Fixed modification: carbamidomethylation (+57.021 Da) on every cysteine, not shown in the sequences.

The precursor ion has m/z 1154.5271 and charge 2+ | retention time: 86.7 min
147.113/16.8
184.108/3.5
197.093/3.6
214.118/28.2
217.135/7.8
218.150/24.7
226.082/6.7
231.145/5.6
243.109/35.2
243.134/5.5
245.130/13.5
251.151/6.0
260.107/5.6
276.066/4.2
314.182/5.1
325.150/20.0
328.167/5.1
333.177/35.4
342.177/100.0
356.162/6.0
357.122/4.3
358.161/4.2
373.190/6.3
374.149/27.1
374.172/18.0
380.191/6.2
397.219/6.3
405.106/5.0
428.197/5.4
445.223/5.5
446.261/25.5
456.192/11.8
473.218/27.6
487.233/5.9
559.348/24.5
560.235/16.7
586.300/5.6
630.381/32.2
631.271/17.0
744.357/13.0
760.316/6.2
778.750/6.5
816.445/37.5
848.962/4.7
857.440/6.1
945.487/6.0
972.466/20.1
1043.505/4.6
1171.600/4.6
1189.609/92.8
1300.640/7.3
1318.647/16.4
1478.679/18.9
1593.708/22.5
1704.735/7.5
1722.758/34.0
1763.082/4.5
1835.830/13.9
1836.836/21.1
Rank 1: VNQMIEDCEPFEGEALLDAK, probability 99%
Calculated mass: 2307.0399 Da
Precursor mass error: -0.1 ppm
Matched intensity: 88%
Protein match: Elongation factor 1-gamma (KK1_025995, A0A151SB75)
Residues: 362-381
Observed mass: 2307.040 Da
Residues whose order the peaks leave open: V1-N2, P10-F11, G13-E14
Annotation: 147.113 y1 +K | 218.150 y2 +A | 333.177 y3 +D | 446.261 y4 +L | 559.348 y5 +L | 630.381 y6 +A | 816.445 y8 +GE | 945.487 y9 +E | 1189.609 y11 +PF | 1318.647 y12 +E | 1478.679 y13 +C | 1593.708 y14 +D | 1722.758 y15 +E | 1835.830 y16 +I | 214.118 b2 +VN | 342.177 b3 +Q | 473.218 b4 +M | 586.300 b5 +I | 1171.600 y11-H2O | 1300.640 y12-H2O | 1704.735 y15-H2O | 197.093 b2-NH3 | 325.150 b3-NH3 | 456.192 b4-NH3 | 314.182 a3 | 445.223 a4 | 217.135 internal MI-CO | 243.109 internal NQ | 243.134 internal IE | 245.130 internal MI | 260.107 internal QM | 276.066 internal DC | 356.162 internal MIE-H2O | 358.161 internal IED | 373.190 internal QMI | 374.149 internal NQM | 374.172 internal MIE | 405.106 internal EDC | 487.233 internal NQMI | 560.235 internal PFEGE | 631.271 internal PFEGEA | 1836.836 y16 iso1

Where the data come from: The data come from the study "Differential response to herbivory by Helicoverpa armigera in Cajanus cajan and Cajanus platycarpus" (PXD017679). Material from Cajanus cajan was analysed. Sample conditions: material: leaf. Protease used: trypsin. Source instrument: Q Exactive HF.